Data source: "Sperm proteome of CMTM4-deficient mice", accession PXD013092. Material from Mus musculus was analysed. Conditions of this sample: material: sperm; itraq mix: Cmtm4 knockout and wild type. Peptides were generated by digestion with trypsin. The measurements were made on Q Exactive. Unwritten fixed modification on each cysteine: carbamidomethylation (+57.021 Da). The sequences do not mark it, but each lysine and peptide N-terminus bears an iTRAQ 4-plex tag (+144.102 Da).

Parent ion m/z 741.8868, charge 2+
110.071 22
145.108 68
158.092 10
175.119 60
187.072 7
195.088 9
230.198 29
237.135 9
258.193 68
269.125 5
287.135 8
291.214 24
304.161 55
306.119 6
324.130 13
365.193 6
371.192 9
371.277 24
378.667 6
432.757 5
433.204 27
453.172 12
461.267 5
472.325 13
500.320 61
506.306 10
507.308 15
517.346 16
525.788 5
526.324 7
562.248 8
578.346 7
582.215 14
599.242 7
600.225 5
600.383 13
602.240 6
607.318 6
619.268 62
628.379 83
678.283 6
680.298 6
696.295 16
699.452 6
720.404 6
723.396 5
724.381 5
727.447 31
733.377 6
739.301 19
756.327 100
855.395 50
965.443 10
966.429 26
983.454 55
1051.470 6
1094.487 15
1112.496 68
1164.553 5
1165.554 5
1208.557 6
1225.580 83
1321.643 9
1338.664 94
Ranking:
  LLEQVHGEEER, 99%
Calculated monoisotopic mass: 1481.7596 Da; Bond coverage: 10 of 10; Neutral mass: 1481.759 Da; Order not shown by the fragments: none
Marked peaks: 756.327 -> y6+, 1225.580 -> y10+, 628.379 -> b4+, 258.193 -> b1+, 145.108 -> whole tag, 1112.496 -> y9+, 619.268 -> y5+, 500.320 -> b3+, 175.119 -> y1+, 304.161 -> y2+, 983.454 -> y8+, 855.395 -> y7+, 727.447 -> b5+, 230.198 -> a1+, 433.204 -> y3+, 966.429 -> y8-NH3+, 371.277 -> b2+, 110.071 -> imm. H, 739.301 -> y6-NH3+, 1094.487 -> y9-H2O+, 472.325 -> a3+, 600.383 -> a4+, 324.130 -> int(HGE), 453.172 -> int(HGEE), 965.443 -> y8-H2O+, 158.092 -> y1-NH3+, 371.192 -> int(LEQ), 195.088 -> int(HG), 237.135 -> int(VH), 562.248 -> y4+, 287.135 -> y2-NH3+, 187.072 -> int(GE), 733.377 -> parent-NH3++, 699.452 -> a5+, 378.667 -> y6++, 306.119 -> int(HGE-H2O), 602.240 -> y5-NH3+, 1208.557 -> y10-NH3+, 365.193 -> int(QVH), 432.757 -> b6++, 525.788 -> b8++, 461.267 -> b7++